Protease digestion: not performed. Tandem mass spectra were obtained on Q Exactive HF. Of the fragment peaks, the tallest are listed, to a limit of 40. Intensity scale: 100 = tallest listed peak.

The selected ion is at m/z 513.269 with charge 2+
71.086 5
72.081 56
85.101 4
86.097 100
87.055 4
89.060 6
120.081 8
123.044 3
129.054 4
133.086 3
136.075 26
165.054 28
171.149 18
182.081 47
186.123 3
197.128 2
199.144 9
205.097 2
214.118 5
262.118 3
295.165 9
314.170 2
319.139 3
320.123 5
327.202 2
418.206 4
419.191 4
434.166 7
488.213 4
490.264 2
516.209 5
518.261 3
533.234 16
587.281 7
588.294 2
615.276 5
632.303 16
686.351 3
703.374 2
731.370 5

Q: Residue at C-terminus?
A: Tyrosine [Y].

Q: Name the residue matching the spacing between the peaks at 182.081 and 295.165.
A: Here the gap is 113.084, a match for leucine or isoleucine (L/I) with its residue mass of 113.084.

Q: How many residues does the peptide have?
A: Its length is 9 residues.

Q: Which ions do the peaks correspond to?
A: 182.081 is y1 +Y, 295.165 is y2 +L, 199.144 is b2 +VV, 314.170 is b3 +D, 518.261 is b5 +GF, 632.303 is b6 +N, 731.370 is b7 +V, 490.264 is y4-H2O, 615.276 is b6-NH3, 171.149 is a2, 703.374 is a7, 186.123 is internal NV-CO, 205.097 is internal GF, 214.118 is internal NV, 262.118 is internal FN, 319.139 is internal GFN, 320.123 is internal DGF, 327.202 is internal NVL, 418.206 is internal GFNV, 419.191 is internal VDGF, 434.166 is internal DGFN, 72.081 is immonium V, 86.097 is immonium L/I, 87.055 is immonium N, 120.081 is immonium F, 136.075 is immonium Y

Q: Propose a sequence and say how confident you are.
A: VVDGFNVLY, probability 99%

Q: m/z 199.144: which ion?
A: mz=199.144; ion=b2; description=the first 2 residues (VV), charge 1+

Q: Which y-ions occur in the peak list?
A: y1 and y2.

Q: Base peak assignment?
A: For m/z 86.097, the assignment is immonium L/I: the immonium ion of leucine or isoleucine.